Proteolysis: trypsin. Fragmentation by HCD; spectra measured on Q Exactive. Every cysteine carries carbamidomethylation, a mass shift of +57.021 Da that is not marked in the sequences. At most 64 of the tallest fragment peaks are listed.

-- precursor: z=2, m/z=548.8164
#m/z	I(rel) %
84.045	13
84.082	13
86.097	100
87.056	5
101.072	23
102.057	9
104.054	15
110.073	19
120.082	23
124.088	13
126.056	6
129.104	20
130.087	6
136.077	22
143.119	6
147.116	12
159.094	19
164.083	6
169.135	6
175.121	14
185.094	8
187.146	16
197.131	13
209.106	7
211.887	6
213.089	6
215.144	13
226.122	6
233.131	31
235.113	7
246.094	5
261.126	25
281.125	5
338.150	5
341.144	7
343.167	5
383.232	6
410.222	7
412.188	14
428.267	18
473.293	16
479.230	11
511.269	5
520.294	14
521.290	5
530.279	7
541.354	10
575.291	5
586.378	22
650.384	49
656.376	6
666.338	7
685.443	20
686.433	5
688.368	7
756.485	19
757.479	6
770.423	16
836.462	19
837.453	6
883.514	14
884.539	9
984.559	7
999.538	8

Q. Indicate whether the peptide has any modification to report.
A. Modifications to report: none.

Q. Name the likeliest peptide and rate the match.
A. DPQAVLGALGR
Reliability: firm
Other candidates: none in contention

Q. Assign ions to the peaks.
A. Imm-L/I = 86.097, Imm-Q = 101.072, y(6) = 586.378, y(7) = 685.443, y(8) = 756.485, y(5) = 473.293, b(4) = 412.188, y(1) = 175.121, Imm-Q-NH3 = 84.045, y(9) = 884.539, a(2) = 185.094, b(3) = 341.144, b(2) = 213.089

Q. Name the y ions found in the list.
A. y1, y5, y6, y7, y8 and y9.

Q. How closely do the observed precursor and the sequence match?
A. Using the theoretical m/z of 548.8091, one obtains an error of +13.3 ppm.